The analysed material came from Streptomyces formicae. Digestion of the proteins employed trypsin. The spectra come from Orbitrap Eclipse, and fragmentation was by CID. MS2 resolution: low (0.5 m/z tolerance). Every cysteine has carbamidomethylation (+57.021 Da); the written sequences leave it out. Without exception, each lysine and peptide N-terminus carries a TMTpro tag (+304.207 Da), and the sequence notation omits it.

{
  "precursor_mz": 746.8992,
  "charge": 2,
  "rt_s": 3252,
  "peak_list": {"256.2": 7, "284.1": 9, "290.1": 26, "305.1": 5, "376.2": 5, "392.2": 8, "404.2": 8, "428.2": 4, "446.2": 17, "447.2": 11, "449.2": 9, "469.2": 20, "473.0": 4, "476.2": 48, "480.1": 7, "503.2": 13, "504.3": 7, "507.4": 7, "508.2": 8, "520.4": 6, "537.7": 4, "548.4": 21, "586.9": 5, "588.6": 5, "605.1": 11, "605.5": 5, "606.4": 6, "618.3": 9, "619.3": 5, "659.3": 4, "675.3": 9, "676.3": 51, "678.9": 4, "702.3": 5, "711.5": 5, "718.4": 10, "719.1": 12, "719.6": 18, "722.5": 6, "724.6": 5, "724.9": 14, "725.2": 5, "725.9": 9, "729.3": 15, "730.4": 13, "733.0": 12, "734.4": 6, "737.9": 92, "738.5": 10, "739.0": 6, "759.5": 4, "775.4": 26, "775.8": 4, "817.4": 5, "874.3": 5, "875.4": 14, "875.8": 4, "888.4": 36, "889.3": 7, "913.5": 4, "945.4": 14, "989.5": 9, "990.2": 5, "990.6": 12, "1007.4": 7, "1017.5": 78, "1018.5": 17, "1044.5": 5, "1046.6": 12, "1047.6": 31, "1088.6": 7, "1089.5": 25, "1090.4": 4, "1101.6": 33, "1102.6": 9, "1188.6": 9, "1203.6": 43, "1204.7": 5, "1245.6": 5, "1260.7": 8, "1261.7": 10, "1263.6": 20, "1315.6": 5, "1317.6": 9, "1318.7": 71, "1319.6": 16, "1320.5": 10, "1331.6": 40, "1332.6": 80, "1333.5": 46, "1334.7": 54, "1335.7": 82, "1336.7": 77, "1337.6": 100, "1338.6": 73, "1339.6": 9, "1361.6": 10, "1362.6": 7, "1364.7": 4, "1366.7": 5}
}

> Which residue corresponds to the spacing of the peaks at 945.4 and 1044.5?
The spacing comes out at 99.1. That corresponds to valine (V), residue mass 99.1.

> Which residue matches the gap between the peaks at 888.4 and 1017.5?
The step is 129.1; glutamate (E) has residue mass 129.0 and matches it.

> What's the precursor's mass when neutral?
Applying (m/z − 1.00728) × 2 yields 1491.784 Da.

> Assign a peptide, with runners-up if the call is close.
SGVQVLEGEDR (firm, 99%)

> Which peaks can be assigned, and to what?
290.1 y2; 392.2 b1; 449.2 b2; 476.2 y4; 520.4 a3; 548.4 b3; 605.1 y5; 659.3 b4-NH3; 676.3 b4; 718.4 y6; 737.9 precursor-H2O 2+; 775.4 b5; 817.4 y7; 888.4 b6; 889.3 b6 isotope; 945.4 y8; 1017.5 b7; 1018.5 b7 isotope; 1044.5 y9; 1046.6 a8; 1101.6 y10; 1102.6 y10 isotope; 1203.6 b9; 1204.7 b9 isotope; 1318.7 b10; 1319.6 b10 isotope